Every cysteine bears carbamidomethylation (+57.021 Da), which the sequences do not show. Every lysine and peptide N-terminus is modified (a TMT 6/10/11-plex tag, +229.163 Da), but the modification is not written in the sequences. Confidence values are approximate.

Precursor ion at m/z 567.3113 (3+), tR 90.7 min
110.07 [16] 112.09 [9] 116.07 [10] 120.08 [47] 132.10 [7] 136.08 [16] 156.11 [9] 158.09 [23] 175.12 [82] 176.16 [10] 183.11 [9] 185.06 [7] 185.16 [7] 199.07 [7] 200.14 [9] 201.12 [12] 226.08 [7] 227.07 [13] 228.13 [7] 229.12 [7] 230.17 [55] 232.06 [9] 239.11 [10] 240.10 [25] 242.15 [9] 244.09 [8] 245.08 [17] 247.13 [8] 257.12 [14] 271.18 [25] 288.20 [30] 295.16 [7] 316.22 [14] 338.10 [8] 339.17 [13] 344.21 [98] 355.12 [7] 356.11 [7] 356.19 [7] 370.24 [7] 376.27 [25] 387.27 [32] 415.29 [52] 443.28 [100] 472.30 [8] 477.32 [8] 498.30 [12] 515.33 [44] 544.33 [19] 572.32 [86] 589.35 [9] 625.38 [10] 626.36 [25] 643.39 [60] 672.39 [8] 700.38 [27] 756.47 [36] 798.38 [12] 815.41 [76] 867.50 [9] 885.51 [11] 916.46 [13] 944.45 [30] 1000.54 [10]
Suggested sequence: NVEQDELQQVIR 99%
Mods: only the fixed ones
Precursor error: +1.0 ppm
Share of listed intensity explained: 78%
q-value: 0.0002
From protein: Protein ITPRID2 (ITPRID2, P28290)
Position in protein: 1213-1224
Taxon: Homo sapiens
Order not fixed by the main ion series: none
Assigned peaks:
mz,ion
112.09,imm(R-NH3)
158.09,y1-NH3
175.12,y1
200.14,internal-QV-CO
201.12,internal-VE-CO
227.07,internal-DE-H2O
228.13,internal-QV
229.12,internal-VE
230.17,whole tag
242.15,internal-LQ
244.09,internal-QD
245.08,internal-DE
257.12,internal-QQ
271.18,y2-NH3
288.20,y2
316.22,a1
344.21,b1
356.19,internal-QQV
370.24,y3-NH3
387.27,y3
415.29,a2
443.28,b2
498.30,y4-NH3
515.33,y4
544.33,a3
572.32,b3
626.36,y5-NH3
643.39,y5
672.39,a4
700.38,b4
756.47,y6
798.38,b5-NH3
815.41,b5
867.50,y7-H2O
885.51,y7
916.46,a6
944.45,b6
1000.54,y8

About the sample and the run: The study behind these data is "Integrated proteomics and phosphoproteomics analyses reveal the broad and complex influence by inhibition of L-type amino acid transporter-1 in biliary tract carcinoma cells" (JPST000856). Sample from Homo sapiens. The sample: strain: KKU-100; material: biliary tract cancer cells; extract: whole proteome. Protease used: trypsin. The experiment used Q Exactive as its mass spectrometer.